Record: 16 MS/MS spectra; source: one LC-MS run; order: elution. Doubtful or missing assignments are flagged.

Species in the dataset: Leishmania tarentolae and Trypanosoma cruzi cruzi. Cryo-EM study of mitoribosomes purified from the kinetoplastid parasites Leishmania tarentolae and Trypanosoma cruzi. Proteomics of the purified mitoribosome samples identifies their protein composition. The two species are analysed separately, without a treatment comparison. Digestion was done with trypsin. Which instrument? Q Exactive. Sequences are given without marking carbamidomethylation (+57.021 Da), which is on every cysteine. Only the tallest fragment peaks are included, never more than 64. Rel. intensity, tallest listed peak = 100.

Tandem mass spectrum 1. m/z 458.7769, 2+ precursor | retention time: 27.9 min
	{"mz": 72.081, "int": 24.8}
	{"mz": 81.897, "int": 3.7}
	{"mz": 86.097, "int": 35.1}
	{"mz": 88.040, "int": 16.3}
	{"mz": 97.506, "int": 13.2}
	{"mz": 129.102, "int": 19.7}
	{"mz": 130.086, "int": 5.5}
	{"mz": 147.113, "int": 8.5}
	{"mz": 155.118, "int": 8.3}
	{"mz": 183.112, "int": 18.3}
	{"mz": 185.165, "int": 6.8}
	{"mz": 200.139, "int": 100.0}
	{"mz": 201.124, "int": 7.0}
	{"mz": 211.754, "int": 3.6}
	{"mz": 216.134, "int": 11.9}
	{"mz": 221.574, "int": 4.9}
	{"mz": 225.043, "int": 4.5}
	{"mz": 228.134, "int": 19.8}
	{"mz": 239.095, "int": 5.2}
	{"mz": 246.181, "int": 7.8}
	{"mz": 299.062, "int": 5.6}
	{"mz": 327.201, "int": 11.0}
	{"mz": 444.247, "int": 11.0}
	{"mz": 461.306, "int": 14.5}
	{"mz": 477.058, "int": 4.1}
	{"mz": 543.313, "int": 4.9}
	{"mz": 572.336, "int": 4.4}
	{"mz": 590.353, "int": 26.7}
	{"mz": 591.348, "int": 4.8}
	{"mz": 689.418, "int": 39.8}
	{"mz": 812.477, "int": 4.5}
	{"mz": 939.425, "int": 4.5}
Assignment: NLVESKVK
Assignment confidence: 0.99
Backbone bonds with an ion: 5 of 7
Fragment ions: y1 147.113, y2 246.181, y4 461.306, y5 590.353, y6 689.418, b2 228.134, b3 327.201, y1-H2O 129.102, y1-NH3 130.086, y5-H2O 572.336, a2 200.139, int SK 216.134, int VESK 444.247, immonium V 72.081, immonium L/I 86.097

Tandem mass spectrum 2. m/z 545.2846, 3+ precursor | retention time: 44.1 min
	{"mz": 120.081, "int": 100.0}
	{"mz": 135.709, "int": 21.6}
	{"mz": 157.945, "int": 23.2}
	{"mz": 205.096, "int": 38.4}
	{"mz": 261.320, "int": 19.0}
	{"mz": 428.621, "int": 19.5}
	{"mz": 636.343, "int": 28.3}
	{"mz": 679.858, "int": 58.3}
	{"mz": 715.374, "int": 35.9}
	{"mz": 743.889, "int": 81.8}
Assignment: FGASTVTQHTTTARR
Assignment confidence: 0.90
Backbone bonds with an ion: 4 of 14
Fragment ions: y11 2+ 636.343, y12 2+ 679.858, y13 2+ 715.374, y14 2+ 743.889, b2 205.096, immonium F 120.081

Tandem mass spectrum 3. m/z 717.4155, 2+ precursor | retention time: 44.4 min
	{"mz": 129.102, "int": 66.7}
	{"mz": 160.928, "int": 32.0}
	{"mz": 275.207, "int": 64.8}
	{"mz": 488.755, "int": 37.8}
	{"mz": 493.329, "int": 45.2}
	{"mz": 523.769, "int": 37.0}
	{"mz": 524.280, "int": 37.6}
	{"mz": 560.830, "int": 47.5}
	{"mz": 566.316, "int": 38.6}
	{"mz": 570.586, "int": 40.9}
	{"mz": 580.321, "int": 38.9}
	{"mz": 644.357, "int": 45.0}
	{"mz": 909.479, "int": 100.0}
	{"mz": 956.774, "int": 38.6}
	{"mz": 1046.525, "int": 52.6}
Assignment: VVDNRLPDHLKK
Assignment confidence: 0.90
Backbone bonds with an ion: 5 of 11
Fragment ions: y2 275.207, y9 2+ 560.830, b8 909.479, b9 1046.525, b9 2+ 523.769, b10 2+ 580.321, b11 2+ 644.357, y1-H2O 129.102, b5-H2O 566.316

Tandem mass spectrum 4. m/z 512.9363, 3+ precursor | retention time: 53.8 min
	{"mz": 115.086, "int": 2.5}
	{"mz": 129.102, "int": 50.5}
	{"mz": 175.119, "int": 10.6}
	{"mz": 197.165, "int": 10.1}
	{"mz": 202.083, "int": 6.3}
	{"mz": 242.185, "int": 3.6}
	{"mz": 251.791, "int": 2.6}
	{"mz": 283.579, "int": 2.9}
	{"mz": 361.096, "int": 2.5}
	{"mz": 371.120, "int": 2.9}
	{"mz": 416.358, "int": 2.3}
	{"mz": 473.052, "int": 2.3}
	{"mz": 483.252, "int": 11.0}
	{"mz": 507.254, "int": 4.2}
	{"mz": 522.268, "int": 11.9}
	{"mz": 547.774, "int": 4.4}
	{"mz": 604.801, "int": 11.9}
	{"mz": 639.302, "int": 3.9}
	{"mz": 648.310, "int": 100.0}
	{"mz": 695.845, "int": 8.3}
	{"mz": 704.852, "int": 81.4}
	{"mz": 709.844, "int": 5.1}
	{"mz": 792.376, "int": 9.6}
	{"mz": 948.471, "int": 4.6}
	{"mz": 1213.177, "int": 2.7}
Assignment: KLSNEGVMRPYSR
Assignment confidence: 0.99
Backbone bonds with an ion: 7 of 12
Source protein: Uncharacterized protein (C3747_14g205, A0A2V2V5T3)
Fragment ions: y1 175.119, y4 522.268, y8 2+ 483.252, y9 2+ 547.774, y10 2+ 604.801, y11 2+ 648.310, y12 2+ 704.852, b2 242.185, y6-NH3 792.376, y8-NH3 948.471, y11-H2O 2+ 639.302, y12-H2O 2+ 695.845, int SN 202.083

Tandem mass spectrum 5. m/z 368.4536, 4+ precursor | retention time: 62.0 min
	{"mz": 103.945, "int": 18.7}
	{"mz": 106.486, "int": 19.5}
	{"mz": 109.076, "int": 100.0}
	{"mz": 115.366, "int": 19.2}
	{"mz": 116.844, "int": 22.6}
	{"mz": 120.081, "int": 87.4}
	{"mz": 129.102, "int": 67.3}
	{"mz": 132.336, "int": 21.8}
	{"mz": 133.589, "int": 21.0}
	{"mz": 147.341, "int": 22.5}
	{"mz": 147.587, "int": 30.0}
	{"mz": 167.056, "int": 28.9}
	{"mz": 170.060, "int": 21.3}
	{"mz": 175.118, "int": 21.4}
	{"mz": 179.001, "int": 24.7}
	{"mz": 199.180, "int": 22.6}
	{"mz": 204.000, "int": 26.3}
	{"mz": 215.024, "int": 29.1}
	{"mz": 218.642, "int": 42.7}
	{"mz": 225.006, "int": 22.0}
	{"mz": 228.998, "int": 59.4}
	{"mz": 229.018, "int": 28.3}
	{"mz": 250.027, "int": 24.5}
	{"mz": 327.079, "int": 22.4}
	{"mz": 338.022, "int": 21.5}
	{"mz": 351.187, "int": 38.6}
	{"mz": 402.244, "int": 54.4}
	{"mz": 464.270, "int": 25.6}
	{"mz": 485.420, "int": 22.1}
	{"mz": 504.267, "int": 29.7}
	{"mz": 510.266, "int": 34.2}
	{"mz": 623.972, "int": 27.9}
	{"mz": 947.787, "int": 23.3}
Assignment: RHGIFSNEKNIR
Assignment confidence: 0.90
Backbone bonds with an ion: 5 of 11
Fragment ions: y1 175.118, y3 402.244, y8 2+ 504.267, b2 2+ 147.587, b3 351.187, b4 464.270, immonium F 120.081

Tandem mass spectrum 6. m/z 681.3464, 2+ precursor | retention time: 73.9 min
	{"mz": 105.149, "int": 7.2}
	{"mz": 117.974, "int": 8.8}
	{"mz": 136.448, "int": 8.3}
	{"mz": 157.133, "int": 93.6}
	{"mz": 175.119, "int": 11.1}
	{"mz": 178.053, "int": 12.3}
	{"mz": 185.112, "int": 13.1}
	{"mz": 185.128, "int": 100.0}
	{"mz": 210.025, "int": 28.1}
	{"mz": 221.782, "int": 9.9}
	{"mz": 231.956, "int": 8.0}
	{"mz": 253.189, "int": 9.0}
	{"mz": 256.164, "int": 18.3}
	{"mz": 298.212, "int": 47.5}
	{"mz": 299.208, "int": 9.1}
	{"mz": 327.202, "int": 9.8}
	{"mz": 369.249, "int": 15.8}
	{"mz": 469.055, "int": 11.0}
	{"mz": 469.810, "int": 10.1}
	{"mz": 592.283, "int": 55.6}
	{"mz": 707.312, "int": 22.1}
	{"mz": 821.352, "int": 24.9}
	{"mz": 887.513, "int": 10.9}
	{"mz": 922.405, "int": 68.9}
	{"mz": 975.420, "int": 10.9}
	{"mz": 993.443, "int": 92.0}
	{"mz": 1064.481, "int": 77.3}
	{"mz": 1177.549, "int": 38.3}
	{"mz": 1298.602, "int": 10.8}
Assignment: AILAATNDGCSLR
Assignment confidence: 0.99
Backbone bonds with an ion: 8 of 12
Fragment ions: y1 175.119, y5 592.283, y6 707.312, y7 821.352, y8 922.405, y9 993.443, y10 1064.481, y11 1177.549, b2 185.128, b3 298.212, b4 369.249, y9-H2O 975.420, a2 157.133, int LAA 256.164

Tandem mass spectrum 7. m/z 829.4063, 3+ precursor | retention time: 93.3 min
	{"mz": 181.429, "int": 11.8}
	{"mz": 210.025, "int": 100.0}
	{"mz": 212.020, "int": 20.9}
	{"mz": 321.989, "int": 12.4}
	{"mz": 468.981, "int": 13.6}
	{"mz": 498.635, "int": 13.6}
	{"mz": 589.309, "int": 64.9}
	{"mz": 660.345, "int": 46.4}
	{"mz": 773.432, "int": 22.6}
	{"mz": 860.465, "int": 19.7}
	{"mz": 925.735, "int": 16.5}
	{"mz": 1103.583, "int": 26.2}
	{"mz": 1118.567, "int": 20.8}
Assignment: SSSTSTSTSSVGGSAVAATSIAPGPYR
Assignment confidence: 0.60
Fragment ions: y5 589.309, y6 660.345, y7 773.432, y8 860.465, y11 1103.583

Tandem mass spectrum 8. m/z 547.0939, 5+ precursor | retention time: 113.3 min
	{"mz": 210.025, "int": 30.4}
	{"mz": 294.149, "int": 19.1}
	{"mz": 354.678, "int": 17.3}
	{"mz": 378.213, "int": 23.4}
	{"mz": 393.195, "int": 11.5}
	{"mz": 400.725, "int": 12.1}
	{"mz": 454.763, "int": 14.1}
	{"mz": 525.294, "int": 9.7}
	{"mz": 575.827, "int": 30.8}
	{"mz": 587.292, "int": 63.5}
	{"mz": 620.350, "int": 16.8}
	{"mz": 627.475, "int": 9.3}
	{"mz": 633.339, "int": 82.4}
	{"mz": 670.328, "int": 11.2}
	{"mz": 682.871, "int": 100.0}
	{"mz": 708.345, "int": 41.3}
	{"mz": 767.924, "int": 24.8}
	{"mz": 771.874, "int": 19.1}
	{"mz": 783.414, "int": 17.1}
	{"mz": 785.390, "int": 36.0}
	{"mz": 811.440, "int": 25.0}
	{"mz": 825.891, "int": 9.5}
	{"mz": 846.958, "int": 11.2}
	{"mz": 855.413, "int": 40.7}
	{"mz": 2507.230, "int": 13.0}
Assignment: LAQHGLYQQASGIVDELHQQRALR
Assignment confidence: 0.90
Backbone bonds with an ion: 9 of 23
Fragment ions: y7 2+ 454.763, y9 2+ 575.827, y10 2+ 633.339, y11 2+ 682.871, y13 2+ 767.924, y14 2+ 811.440, y15 2+ 846.958, b6 620.350, b7 783.414

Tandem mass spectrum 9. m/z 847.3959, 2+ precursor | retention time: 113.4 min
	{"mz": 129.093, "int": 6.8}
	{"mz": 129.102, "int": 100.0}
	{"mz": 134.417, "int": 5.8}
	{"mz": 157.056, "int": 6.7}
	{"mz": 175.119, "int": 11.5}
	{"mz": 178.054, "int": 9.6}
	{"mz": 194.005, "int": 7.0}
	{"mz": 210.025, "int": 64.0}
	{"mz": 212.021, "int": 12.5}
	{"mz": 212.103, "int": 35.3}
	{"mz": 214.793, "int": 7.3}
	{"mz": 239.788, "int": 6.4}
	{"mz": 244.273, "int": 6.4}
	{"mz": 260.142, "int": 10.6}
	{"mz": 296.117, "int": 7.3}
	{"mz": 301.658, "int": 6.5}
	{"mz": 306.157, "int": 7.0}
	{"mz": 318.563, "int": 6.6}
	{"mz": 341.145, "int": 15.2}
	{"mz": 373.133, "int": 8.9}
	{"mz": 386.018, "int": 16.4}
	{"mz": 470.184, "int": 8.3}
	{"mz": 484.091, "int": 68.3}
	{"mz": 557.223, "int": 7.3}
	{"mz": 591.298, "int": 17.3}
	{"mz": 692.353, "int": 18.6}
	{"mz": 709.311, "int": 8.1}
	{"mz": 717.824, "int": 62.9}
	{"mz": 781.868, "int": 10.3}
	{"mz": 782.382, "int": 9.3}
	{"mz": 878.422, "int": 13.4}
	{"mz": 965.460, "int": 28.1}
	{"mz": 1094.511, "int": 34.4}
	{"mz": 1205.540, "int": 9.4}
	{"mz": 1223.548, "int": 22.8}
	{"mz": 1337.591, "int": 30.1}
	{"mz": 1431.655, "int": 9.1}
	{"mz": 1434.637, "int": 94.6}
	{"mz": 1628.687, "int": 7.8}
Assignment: MKPNEESWTWVMR
Assignment confidence: 0.99
Backbone bonds with an ion: 11 of 12
Fragment ions: y1 175.119, y2 306.157, y4 591.298, y5 692.353, y6 878.422, y7 965.460, y8 1094.511, y9 1223.548, y10 1337.591, y11 1434.637, y11 2+ 717.824, y12 2+ 781.868, b2 260.142, y9-H2O 1205.540, y11-NH3 2+ 709.311, int PN 212.103, int PNE 341.145, int NEE 373.133, int PNEE 470.184

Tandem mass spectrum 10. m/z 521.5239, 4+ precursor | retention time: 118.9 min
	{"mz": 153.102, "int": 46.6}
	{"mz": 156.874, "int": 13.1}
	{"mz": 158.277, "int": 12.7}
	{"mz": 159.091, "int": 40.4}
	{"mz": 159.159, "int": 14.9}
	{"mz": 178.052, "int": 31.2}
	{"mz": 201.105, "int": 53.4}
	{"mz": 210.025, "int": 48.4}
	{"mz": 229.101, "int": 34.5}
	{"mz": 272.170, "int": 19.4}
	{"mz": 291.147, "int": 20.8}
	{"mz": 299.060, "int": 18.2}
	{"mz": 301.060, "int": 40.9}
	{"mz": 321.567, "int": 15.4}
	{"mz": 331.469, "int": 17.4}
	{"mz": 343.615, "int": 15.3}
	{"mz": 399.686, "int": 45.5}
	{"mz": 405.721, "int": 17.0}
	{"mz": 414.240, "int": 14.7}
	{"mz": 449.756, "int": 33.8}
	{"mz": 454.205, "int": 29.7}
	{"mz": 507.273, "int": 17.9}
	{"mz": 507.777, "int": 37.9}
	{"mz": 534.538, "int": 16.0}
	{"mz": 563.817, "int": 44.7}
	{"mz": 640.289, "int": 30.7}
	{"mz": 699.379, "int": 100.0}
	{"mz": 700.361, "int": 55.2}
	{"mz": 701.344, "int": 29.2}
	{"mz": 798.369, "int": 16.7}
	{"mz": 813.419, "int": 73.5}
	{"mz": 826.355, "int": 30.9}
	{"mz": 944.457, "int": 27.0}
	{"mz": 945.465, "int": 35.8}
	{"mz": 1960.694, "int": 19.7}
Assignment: EGERWWILDAKGEQLPR
Assignment confidence: 0.90
Backbone bonds with an ion: 6 of 16
Source protein: Putative ribosomal protein L13 (C3747_29g191, A0A2V2VUQ5)
Fragment ions: y2 272.170, y6 699.379, y7 2+ 414.240, y8 2+ 449.756, y9 2+ 507.273, y10 2+ 563.817, y7-NH3 2+ 405.721, b4-H2O 454.205, b5-H2O 640.289, b6-H2O 826.355, immonium W 159.091

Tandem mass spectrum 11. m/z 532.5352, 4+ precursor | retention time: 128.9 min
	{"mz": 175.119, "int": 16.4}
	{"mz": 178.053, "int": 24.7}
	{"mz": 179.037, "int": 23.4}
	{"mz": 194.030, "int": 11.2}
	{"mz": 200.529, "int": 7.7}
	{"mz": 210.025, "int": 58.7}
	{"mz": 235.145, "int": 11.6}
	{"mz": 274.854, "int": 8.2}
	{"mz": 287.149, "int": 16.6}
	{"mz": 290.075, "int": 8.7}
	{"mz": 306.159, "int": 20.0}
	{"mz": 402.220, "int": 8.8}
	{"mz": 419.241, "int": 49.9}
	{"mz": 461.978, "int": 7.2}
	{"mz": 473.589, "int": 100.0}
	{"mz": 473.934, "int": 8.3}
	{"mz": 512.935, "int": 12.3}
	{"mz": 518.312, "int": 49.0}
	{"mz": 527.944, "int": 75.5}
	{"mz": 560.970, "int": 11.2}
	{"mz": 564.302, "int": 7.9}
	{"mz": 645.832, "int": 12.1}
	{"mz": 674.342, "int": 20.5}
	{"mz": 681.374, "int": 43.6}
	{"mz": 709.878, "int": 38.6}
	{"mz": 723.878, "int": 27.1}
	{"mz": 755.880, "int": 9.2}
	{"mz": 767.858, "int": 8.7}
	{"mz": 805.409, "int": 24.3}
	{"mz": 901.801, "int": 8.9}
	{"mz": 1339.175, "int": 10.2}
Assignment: FRPFDRVEKDGVYVLMR
Assignment confidence: 0.90
Backbone bonds with an ion: 7 of 16
Fragment ions: y1 175.119, y2 306.159, y3 419.241, y4 518.312, y5 681.374, b10 2+ 645.832, b11 2+ 674.342, b12 2+ 723.878, b13 2+ 805.409, y3-NH3 402.220, b2-NH3 287.149

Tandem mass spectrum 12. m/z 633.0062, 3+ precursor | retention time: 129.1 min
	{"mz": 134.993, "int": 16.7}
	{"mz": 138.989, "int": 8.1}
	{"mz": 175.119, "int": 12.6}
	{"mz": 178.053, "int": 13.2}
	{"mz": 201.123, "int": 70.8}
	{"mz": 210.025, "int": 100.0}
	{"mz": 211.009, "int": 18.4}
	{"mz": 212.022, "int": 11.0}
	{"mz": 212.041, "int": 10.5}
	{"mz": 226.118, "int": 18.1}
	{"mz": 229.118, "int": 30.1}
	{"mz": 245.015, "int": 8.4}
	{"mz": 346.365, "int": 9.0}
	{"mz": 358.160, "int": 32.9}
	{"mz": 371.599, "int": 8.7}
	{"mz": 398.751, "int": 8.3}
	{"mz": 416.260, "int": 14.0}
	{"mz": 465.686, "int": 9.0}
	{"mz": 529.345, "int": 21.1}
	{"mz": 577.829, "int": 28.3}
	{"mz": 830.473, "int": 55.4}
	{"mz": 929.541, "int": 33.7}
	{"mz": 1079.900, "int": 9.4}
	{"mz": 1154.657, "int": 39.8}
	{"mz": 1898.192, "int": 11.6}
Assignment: DLEVASQPQVSDVLAVAR
Assignment confidence: 0.90
Backbone bonds with an ion: 8 of 17
Source protein: Pyruvate dehydrogenase E1 component subunit beta (C3747_20g79, A0A2V2XA32)
Fragment ions: y1 175.119, y4 416.260, y5 529.345, y8 830.473, y9 929.541, y11 1154.657, y11 2+ 577.829, b2 229.118, b3 358.160, a2 201.123, int QP 226.118

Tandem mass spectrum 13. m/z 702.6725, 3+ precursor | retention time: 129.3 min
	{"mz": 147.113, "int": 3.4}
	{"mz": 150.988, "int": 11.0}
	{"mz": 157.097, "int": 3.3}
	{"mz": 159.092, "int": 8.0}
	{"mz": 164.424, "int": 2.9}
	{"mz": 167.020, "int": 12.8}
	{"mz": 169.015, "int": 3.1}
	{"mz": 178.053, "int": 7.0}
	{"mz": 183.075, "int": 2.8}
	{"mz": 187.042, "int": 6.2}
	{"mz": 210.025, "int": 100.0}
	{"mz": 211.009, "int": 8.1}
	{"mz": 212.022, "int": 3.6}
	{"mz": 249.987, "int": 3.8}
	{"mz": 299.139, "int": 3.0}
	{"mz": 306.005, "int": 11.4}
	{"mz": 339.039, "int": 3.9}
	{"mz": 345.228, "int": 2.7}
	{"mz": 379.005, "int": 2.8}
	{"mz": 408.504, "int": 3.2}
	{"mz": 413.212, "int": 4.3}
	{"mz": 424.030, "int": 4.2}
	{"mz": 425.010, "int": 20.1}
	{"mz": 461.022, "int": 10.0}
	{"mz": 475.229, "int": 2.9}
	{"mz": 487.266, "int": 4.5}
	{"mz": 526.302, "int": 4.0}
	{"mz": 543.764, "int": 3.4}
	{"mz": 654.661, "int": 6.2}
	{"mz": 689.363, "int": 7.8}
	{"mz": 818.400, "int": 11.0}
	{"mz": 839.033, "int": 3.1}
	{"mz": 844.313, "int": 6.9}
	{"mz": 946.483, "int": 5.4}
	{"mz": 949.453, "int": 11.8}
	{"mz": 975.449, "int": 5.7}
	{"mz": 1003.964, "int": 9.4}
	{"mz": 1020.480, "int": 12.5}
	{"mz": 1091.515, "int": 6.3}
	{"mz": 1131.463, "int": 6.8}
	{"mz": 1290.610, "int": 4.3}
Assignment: VGSEEKWAQAAMEYLHEK
Assignment confidence: 0.99
Backbone bonds with an ion: 11 of 17
Fragment ions: y1 147.113, y3 413.212, y4 526.302, y5 689.363, y6 818.400, y7 949.453, y7 2+ 475.229, y8 1020.480, y9 1091.515, y11 1290.610, y16 2+ 975.449, y17 2+ 1003.964, b2 157.097, b10 2+ 543.764, immonium W 159.092

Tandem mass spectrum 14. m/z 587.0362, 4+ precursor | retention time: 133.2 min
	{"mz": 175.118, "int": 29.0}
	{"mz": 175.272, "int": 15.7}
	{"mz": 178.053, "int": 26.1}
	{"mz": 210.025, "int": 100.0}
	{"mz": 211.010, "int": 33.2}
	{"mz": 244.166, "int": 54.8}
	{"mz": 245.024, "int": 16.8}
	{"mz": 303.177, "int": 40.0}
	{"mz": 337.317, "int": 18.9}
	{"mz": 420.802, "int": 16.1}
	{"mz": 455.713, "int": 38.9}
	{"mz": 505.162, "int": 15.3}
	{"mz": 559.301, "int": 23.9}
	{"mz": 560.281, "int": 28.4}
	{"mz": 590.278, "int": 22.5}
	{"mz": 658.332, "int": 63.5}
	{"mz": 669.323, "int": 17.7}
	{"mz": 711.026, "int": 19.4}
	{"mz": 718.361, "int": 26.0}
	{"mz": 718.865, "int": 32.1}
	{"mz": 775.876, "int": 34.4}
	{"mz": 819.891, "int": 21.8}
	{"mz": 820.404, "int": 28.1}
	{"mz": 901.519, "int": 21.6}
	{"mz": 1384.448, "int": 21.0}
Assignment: RSWLDHDVARMEAAFQEQR
Assignment confidence: 0.90
Backbone bonds with an ion: 7 of 18
Fragment ions: y1 175.118, y2 303.177, y4 560.281, y12 2+ 718.361, y13 2+ 775.876, b5 658.332, b7 2+ 455.713, b14 2+ 819.891, y12 2+ 13C 718.865

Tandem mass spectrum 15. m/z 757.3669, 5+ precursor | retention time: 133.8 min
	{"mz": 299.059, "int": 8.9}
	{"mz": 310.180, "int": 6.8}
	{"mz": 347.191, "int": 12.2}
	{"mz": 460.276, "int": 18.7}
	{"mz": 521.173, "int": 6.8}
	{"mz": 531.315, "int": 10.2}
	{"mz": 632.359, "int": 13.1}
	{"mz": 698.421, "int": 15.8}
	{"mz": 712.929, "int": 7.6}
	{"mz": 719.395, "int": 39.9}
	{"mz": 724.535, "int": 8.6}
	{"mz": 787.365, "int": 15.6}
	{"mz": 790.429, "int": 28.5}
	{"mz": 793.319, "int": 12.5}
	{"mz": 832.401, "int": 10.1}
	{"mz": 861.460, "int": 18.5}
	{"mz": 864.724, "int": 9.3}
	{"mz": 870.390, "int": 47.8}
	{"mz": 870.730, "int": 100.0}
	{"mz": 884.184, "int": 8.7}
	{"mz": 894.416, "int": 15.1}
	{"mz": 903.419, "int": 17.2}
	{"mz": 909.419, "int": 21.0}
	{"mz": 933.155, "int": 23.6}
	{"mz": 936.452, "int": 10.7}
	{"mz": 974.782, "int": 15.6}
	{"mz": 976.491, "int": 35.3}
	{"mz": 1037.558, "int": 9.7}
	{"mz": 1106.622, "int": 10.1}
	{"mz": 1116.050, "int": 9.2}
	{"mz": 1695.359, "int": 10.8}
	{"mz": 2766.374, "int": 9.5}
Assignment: SYEFHEPLRTQNAEDMKAFQADVVDAASTALAEK
Assignment confidence: 0.90
Backbone bonds with an ion: 13 of 33
Fragment ions: y3 347.191, y4 460.276, y5 531.315, y6 632.359, y7 719.395, y8 790.429, y9 861.460, y10 976.491, b6 793.319, b13 2+ 787.365, b15 2+ 909.419, b22 3+ 870.390, b23 3+ 903.419, b24 3+ 936.452, b25 3+ 974.782, b22 3+ 13C 870.730

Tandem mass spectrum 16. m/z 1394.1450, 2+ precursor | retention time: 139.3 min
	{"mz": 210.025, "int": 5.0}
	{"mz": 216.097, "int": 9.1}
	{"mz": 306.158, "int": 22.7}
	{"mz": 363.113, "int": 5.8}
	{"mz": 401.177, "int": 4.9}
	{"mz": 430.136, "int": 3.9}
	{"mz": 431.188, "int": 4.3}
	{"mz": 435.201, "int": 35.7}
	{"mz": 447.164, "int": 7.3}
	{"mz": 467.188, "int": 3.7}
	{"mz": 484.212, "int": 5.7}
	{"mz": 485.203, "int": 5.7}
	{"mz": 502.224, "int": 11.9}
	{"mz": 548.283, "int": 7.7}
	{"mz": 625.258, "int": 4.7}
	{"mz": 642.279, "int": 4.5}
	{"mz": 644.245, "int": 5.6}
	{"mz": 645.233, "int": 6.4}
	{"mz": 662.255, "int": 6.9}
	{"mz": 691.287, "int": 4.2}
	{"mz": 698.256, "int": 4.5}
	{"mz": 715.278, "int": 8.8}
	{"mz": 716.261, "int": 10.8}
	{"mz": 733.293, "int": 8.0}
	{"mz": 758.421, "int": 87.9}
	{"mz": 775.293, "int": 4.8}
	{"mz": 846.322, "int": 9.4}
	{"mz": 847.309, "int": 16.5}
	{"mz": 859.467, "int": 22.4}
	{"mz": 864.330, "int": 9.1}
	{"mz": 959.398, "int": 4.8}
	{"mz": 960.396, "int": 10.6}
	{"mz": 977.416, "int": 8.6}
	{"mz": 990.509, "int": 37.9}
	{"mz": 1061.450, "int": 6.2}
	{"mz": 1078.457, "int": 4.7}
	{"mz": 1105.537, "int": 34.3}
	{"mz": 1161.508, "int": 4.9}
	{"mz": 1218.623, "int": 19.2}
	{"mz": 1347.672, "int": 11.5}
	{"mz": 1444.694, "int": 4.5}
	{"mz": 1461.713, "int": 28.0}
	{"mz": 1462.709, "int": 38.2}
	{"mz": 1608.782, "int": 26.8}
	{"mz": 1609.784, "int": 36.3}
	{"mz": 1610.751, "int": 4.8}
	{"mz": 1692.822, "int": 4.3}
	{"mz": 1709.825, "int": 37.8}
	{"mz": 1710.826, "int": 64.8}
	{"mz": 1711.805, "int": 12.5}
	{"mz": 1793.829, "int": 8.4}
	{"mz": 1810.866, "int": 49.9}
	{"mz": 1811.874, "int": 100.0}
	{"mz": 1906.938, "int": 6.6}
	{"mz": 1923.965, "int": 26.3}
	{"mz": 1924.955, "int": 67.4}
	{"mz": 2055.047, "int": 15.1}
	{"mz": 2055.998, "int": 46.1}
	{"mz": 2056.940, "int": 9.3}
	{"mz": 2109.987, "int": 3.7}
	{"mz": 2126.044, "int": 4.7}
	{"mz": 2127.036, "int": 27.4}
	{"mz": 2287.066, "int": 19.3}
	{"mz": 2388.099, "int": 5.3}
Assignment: ASQNTCAMLTTFNEIDMTPLIEMR
Assignment confidence: 0.99
Backbone bonds with an ion: 18 of 23
Fragment ions: y2 306.158, y3 435.201, y4 548.283, y6 758.421, y7 859.467, y8 990.509, y9 1105.537, y10 1218.623, y11 1347.672, y12 1461.713, y13 1608.782, y14 1709.825, y15 1810.866, y16 1923.965, y18 2126.044, b4 401.177, b5 502.224, b6 662.255, b7 733.293, b8 864.330, b9 977.416, b10 1078.457, y15-NH3 1793.829, y16-NH3 1906.938, b5-H2O 484.212, b5-NH3 485.203, b6-H2O 644.245, b6-NH3 645.233, b7-H2O 715.278, b7-NH3 716.261, b8-H2O 846.322, b8-NH3 847.309, b9-H2O 959.398, b9-NH3 960.396, b11-H2O 1161.508, int SQ 216.097, int CAM 363.113, int SQNT 431.188, int NTCA 447.164, y12 13C 1462.709, y13 13C 1609.784, y14 13C 1710.826, y15 13C 1811.874